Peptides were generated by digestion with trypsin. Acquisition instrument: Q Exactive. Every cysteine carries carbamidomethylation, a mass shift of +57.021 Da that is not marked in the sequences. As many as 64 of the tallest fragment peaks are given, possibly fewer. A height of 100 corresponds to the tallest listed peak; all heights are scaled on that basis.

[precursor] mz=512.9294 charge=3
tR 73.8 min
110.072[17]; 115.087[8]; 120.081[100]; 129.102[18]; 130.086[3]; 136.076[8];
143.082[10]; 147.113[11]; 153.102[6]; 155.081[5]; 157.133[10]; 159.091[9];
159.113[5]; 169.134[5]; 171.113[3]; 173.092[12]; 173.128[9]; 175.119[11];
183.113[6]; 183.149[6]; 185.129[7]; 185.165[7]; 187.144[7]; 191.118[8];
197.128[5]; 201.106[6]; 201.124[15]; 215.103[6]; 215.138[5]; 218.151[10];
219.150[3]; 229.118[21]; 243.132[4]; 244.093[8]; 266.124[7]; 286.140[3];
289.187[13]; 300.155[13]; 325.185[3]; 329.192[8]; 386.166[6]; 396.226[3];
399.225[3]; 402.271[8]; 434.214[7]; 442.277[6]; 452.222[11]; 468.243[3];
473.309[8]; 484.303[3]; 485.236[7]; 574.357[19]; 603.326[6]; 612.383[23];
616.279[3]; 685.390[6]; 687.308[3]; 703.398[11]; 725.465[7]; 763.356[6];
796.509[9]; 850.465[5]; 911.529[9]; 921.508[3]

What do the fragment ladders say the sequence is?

From precursor m/z 512.9294 and charge 3+, the neutral mass comes to 1535.766 Da.

The y-ion series, read from the C-terminus, with a start of 19.018 (water plus a proton):
y1 147.113: +128.095 = K
y2 218.151: +71.038 = A
y3 289.187: +71.036 = A
y4 402.271: +113.084 = L/I
y5 473.309: +71.038 = A
y6 574.357: +101.048 = T
y7 703.398: +129.041 = E
y8 850.465: +147.067 = F
y9 921.508: +71.043 = A
Last y -> MH+ (whole peptide): 615.27 = an unread stretch

Starting from a proton (1.007), the b series reads from the N-terminus:
b2 143.082: +142.075 = a mass that would fit A + A
b4 386.166: +243.084 = a gap (could be D + Q, or E + N, or G + W, in either order)
b5 485.236: +99.070 = V
b6 616.279: +131.043 = M
b7 687.308: +71.029 = A

Combined: [142.075][243.084]VMAFETALAAK. These steps give only the mass of each gap. L stands for leucine or isoleucine, which have the same mass.

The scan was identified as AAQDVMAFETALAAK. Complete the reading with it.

AA weighs 142.074, for the gap of 142.075.
QD weighs 243.086, for the gap of 243.084.
The peptide's calculated mass is 1535.765 Da.

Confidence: 99%
Ions assigned: y1 147.113 | y2 218.151 | y3 289.187 | y4 402.271 | y5 473.309 | y6 574.357 | y7 703.398 | y8 850.465 | y9 921.508 | b2 143.082 | b4 386.166 | b5 485.236 | b6 616.279 | b7 687.308 | y1-H2O 129.102 | y1-NH3 130.086 | y2-NH3 201.124 | y7-H2O 685.390 | a2 115.087 | internal-TA-H2O 155.081 | internal-AL-CO 157.133 | internal-TA 173.092 | internal-AL 185.129 | internal-DV 215.103 | internal-QD 244.093 | immonium F 120.081
Likely also present: LDALGLLGPR [z=2] - y1 175.119 | b2 229.118 | b3 300.155 | y3 329.192 | y4 442.277 | y6 612.383 | y7 725.465 | y8 796.509 | y9 911.529